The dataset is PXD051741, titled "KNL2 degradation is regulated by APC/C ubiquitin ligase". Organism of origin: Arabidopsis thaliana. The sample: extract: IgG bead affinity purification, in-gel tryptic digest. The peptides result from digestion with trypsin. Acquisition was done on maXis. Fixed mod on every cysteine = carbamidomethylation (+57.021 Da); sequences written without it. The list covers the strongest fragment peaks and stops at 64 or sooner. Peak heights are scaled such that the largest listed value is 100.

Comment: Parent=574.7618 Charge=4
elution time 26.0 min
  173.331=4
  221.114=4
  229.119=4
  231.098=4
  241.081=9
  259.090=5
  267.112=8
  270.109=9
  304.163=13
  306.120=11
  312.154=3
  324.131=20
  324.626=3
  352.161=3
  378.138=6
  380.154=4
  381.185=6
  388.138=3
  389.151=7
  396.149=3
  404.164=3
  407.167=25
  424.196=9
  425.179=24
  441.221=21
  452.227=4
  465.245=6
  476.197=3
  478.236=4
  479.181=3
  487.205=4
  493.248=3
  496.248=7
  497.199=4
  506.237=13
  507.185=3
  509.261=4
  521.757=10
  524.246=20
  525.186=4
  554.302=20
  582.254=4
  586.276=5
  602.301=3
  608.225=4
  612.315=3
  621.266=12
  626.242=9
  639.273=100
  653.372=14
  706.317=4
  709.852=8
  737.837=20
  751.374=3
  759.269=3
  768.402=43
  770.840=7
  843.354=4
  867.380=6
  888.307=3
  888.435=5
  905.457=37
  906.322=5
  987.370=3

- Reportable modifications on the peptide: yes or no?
  No, nothing to report.

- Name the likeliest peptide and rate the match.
  HGETVDVEEEEHHDVLHER (very high)

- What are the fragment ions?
  y2 304.163
y3 441.221
y3²⁺ 221.114
y4 554.302
y5 653.372
y6 768.402
y7 905.457
y8²⁺ 521.757
y9²⁺ 586.276
b3 324.131
b4 425.179
b5 524.246
b6 639.273
b8 867.380
y3-NH3 424.196
y6-NH3 751.374
y7-NH3 888.435
y11-H2O²⁺ 706.317
y12-H2O²⁺ 770.840
b3-H2O 306.120
b4-H2O 407.167
b5-H2O 506.237
b6-H2O 621.266
a5 496.248
internal VE 229.119
internal ET 231.098
internal EE-H2O 241.081
internal EE 259.090
internal HDV 352.161
internal EEH-H2O 378.138
internal EEE 388.138
internal EEH 396.149
internal HDVL 465.245
internal VEEE 487.205

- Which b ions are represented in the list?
  b3, b4, b5, b6 and b8.

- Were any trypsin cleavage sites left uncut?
  None were missed.

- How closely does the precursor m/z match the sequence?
  Against the calculated m/z of 574.7611, the error is +1.3 ppm.

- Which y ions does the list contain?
  y2, y3, y4, y5, y6, y7, y8 and y9.